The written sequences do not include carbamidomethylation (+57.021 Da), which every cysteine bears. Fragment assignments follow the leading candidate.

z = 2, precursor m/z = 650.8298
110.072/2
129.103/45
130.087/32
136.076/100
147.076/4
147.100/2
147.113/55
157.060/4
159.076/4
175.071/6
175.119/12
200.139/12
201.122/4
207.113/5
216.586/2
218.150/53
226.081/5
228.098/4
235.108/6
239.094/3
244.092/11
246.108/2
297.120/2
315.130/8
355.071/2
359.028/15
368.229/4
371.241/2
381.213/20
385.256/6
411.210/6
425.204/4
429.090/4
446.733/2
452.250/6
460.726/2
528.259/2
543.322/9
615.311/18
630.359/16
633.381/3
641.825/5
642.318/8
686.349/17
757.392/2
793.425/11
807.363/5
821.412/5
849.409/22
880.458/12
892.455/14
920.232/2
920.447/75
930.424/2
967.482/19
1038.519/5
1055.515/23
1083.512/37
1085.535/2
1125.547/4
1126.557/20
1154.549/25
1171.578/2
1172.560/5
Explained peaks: 147.113 = y(1) +K, 218.150 = y(2) +A, 381.213 = y(3) +Y, 452.250 = y(4) +A, 930.424 = y(8), 371.241 = b(3) +LTR, 615.311 = b(5) +ED, 686.349 = b(6) +A, 849.409 = b(7) +Y, 425.204 = b(7)(2+), 920.447 = b(8) +A, 460.726 = b(8)(2+), 1083.512 = b(9) +Y, 1154.549 = b(10) +A, 129.103 = y(1)-H2O, 130.087 = y(1)-NH3, 200.139 = y(2)-H2O, 201.122 = y(2)-NH3, 821.412 = a(7), 892.455 = a(8), 1055.515 = a(9), 1126.557 = a(10), 641.825 = precursor-H2O(2+), 642.318 = precursor-NH3(2+), 207.113 = internal AY-CO, 235.108 = internal AY, 136.076 = immonium Y
Candidate: LTREDAYAYAK [0.99]
Modified residues: none; Molecular formula: C58H89N15O19; Share of listed intensity explained: 75%; Cleavages seen: 7 of 10; Protein: NADH-quinone oxidoreductase (nuoG, Q0RRW2); Position in protein: 337-347; Taxon: Frankia alni; Order not shown by the fragments: L1-R3, E4-D5

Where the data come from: Sample from Frankia alni ACN14a. The sample: strain: ACN14a. Proteolytic enzyme: trypsin. The mass spectrometer used for acquisition was Q Exactive.